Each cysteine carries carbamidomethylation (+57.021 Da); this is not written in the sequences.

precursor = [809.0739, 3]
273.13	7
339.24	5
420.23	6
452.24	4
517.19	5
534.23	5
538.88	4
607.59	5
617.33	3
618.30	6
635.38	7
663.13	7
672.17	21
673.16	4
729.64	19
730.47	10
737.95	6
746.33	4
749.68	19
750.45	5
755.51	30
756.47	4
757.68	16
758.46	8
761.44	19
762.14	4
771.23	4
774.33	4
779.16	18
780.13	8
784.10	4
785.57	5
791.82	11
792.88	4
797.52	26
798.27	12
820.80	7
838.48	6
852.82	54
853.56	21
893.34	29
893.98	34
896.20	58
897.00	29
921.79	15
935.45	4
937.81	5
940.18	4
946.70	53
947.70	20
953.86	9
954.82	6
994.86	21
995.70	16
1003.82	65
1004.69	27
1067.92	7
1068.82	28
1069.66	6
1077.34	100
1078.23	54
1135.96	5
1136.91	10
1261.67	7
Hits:
* SGQFNTSFVDEHPELLNYSIK (confident, 99%)
Chemical formula: C109H161N27O36; Calculated monoisotopic mass: 2424.1598 Da; Precursor mass error: +16.5 ppm; Matched intensity: 44%; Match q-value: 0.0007; Order taken from the database: S1-G2, P13-K21
Fragment matches: 273.13 (b3); 420.23 (b4); 517.19 (b5-NH3); 534.23 (b5); 538.88 (y9++); 607.59 (y10++); 617.33 (b6-H2O); 618.30 (b6-NH3); 635.38 (b6); 672.17 (y11++); 729.64 (y12++); 761.44 (y19+++); 779.16 (y13++); 852.82 (y14++); 896.20 (y15++); 946.70 (y16++); 1003.82 (y17++); 1077.34 (y18++)

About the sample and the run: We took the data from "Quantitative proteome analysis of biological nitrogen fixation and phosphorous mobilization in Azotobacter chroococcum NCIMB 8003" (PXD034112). Recorded for this sample: organism: Azotobacter chroococcum; strain: NCIMB 8003; material: cells. Protease used: trypsin. Fragment spectra were generated by CID and measured on Orbitrap Fusion. Fragment m/z values are accurate only to about 0.5.